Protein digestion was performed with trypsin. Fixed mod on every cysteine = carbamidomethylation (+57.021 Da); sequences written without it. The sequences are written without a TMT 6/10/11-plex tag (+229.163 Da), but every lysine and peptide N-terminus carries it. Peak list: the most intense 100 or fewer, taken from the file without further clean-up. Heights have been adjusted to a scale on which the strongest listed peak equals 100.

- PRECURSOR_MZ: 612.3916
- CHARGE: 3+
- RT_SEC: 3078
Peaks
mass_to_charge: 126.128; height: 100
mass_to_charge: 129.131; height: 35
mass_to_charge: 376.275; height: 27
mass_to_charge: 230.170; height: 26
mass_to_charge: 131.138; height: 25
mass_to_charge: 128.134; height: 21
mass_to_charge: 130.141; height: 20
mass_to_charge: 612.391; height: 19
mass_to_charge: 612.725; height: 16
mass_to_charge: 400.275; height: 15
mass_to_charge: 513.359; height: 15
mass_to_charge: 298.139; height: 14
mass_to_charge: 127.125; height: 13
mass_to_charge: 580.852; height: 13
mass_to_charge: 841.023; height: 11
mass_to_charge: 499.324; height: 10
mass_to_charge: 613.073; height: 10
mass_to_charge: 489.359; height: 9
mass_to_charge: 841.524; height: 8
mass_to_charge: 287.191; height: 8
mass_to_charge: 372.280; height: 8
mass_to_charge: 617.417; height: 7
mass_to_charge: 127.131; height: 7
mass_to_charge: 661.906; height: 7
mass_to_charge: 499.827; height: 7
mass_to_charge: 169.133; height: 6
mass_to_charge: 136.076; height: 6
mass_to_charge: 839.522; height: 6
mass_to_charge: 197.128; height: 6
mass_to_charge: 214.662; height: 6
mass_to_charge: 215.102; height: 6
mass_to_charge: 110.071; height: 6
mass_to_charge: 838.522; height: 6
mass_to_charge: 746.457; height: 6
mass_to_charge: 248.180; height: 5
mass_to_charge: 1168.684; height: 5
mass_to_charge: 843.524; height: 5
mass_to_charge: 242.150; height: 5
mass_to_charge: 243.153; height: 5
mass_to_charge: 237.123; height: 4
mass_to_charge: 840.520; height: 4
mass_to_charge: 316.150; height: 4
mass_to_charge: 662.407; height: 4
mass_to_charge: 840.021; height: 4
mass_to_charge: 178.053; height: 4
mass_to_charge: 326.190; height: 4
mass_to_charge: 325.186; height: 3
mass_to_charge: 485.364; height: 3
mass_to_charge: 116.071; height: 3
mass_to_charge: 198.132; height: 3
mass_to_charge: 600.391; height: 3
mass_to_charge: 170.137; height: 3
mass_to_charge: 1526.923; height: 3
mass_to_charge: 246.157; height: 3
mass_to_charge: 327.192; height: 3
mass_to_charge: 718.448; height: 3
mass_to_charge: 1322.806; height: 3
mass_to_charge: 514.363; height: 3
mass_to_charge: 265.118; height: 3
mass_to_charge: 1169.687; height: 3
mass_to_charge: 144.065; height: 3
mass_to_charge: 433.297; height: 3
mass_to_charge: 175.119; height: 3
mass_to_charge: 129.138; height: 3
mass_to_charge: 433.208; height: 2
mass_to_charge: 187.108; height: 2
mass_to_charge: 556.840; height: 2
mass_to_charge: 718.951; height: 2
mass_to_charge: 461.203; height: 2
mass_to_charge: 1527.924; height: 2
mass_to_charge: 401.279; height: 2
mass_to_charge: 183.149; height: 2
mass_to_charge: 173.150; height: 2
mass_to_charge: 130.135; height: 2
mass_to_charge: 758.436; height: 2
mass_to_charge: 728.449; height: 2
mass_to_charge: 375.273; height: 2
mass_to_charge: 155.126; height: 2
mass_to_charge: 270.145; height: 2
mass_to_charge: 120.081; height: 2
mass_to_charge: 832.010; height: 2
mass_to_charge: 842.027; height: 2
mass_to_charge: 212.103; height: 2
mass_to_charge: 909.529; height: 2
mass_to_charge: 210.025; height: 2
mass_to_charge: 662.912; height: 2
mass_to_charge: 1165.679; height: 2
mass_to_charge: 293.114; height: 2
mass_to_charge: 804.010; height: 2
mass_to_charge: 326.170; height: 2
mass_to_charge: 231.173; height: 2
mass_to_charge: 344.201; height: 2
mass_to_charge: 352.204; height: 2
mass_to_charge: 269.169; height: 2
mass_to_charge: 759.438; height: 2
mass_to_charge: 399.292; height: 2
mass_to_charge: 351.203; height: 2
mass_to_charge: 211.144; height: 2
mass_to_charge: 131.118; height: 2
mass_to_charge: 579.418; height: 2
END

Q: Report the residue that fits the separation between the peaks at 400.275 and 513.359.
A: Between the peaks lies a gap of 113.084, matching leucine or isoleucine (L/I), for which the residue mass is 113.084.

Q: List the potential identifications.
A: GILPIDTYKK (98%)

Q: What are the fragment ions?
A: {"126.128": "tag reporter", "127.125": "tag reporter", "127.131": "tag reporter", "128.134": "tag reporter", "129.131": "tag reporter", "129.138": "tag reporter", "130.135": "tag reporter", "130.141": "tag reporter", "131.138": "tag reporter", "136.076": "imm(Y)", "230.170": "whole tag", "231.173": "whole tag 13C", "287.191": "b1", "326.170": "internal PID", "372.280": "a2", "376.275": "y1", "400.275": "b2", "401.279": "b2 13C", "485.364": "a3", "499.324": "y4++", "499.827": "y4++ 13C", "513.359": "b3", "514.363": "b3 13C", "556.840": "y5++", "612.391": "precursor+++", "612.725": "precursor+++ 13C", "661.906": "y7++", "662.407": "y7++ 13C", "662.912": "y7++ 13C2", "718.448": "y8++", "718.951": "y8++ 13C", "838.522": "b6", "1322.806": "y7"}

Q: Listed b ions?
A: b1, b2, b3 and b6.

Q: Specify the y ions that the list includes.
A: y1, y4, y5, y7 and y8.